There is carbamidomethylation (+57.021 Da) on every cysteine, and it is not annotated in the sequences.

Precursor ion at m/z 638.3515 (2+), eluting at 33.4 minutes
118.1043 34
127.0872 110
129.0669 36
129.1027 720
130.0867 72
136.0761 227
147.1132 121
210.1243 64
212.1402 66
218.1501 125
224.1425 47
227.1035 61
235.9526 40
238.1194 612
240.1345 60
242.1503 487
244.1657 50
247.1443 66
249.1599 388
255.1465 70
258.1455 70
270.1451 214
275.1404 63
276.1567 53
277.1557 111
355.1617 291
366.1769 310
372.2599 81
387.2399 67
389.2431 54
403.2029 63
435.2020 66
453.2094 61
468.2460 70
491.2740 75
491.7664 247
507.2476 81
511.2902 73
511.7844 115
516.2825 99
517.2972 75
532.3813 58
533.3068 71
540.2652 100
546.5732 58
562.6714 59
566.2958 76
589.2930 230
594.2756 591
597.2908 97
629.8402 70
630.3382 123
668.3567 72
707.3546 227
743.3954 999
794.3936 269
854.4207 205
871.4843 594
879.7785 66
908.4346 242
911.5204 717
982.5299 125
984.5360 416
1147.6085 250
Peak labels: y1-H2O at 129.1027, y1-NH3 at 130.0867, Imm-Y at 136.0761, y1 at 147.1132, y2-H2O at 258.1455, b2-NH3 at 275.1404, y2 at 276.1567, int QPE at 355.1617, b3-H2O at 387.2399, y3 at 389.2431, int LQPE at 468.2460, b8-H2O(2+) at 491.7664, b4-NH3 at 516.2825, y4 at 517.2972, b4 at 533.3068, int PEQIE at 597.2908, parent-NH3(2+) at 629.8402, y6 at 743.3954, y7-NH3 at 854.4207, b8-H2O at 982.5299, y8 at 984.5360, y9 at 1147.6085
Rank 1: KYLQPEQIEK [high]
Chemical formula: C58H94N14O18
Monoisotopic mass: 1274.6871 Da
Backbone bonds with an ion: 7 of 9
Taxon: Homo sapiens
Measured neutral mass: 1274.688 Da
Residues whose order the peaks leave open: L3-Q4, P5-E6

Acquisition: Source organism: Homo sapiens. Acquired with HCD fragmentation.